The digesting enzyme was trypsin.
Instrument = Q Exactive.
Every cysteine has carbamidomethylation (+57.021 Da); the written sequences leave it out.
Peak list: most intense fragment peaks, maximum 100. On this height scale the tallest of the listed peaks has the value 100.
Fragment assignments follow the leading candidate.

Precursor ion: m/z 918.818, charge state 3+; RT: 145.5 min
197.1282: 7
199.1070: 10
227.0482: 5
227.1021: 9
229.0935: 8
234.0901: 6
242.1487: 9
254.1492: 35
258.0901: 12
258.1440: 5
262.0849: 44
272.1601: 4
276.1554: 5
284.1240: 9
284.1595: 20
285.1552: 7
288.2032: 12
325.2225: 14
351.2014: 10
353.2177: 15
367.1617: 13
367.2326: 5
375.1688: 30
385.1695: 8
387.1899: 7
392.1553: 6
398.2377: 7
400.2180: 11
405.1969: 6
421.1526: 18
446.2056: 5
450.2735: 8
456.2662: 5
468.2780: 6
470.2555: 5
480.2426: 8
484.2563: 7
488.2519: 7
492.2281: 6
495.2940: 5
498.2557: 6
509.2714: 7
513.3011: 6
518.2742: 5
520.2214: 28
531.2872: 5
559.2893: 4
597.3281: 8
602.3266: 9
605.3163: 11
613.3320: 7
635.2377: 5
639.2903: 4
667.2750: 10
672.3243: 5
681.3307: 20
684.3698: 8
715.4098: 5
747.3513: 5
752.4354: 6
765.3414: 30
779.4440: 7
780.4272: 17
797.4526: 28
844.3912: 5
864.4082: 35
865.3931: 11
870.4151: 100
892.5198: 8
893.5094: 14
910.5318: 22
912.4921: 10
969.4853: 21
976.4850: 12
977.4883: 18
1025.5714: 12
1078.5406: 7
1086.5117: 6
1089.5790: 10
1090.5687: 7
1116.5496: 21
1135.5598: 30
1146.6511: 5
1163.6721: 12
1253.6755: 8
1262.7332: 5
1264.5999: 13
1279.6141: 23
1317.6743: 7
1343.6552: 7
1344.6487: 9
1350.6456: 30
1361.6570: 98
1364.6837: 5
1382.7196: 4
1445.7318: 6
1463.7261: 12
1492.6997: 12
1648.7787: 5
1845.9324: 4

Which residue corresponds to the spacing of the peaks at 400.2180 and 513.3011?
Difference 113.0831, in line with leucine or isoleucine (L/I) (residue mass 113.0841).

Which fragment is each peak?
276.1554 y2 +EK | 405.1969 y3 +E | 518.2742 y4 +L | 605.3163 y5 +S | 765.3414 y6 +C | 864.4082 y7 +V | 977.4883 y8 +I | 1078.5406 y9 +T | 1135.5598 y10 +G | 1264.5999 y11 +E | 1361.6570 y12 +P | 681.3307 y12(2+) | 1492.6997 y13 +M | 1648.7787 y15 +GV | 272.1601 b3 +ASL | 400.2180 b4 +Q | 513.3011 b5 +I | 684.3698 b7 +GN | 797.4526 b8 +I | 910.5318 b9 +L | 1163.6721 b12 +PVG | 1262.7332 b13 +V | 258.1440 y2-H2O | 387.1899 y3-H2O | 480.2426 y8-H2O(2+) | 1343.6552 y12-H2O | 672.3243 y12-H2O(2+) | 254.1492 b3-H2O | 495.2940 b5-H2O | 779.4440 b8-H2O | 780.4272 b8-NH3 | 892.5198 b9-H2O | 893.5094 b9-NH3 | 1146.6511 b12-NH3 | 197.1282 PV internal | 199.1070 PE-CO internal | 227.1021 PE internal | 242.1487 LQ internal | 284.1240 PEG internal | 285.1552 IGN internal | 353.2177 PVGV internal | 367.2326 LPVG internal | 385.1695 PEGT internal | 398.2377 IGNI internal | 484.2563 PVGVM internal | 498.2557 PEGTI internal | 1344.6487 y12-H2O M+1

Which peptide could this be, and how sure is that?
ASLQIGNILPVGVMPEGTIVCSLEEK
Reliability: very high
Close rivals: none found

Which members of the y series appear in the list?
y2, y3, y4, y5, y6, y7, y8, y9, y10, y11, y12, y13 and y15.

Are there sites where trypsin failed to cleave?
No, none.

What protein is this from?
Large ribosomal subunit protein uL2 (MEDL_49467, A0A8S3TTY1), residues 119 to 144.

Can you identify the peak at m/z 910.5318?
The signal at m/z 910.5318 corresponds to b9, namely the first 9 residues (ASLQIGNIL), charge 1+.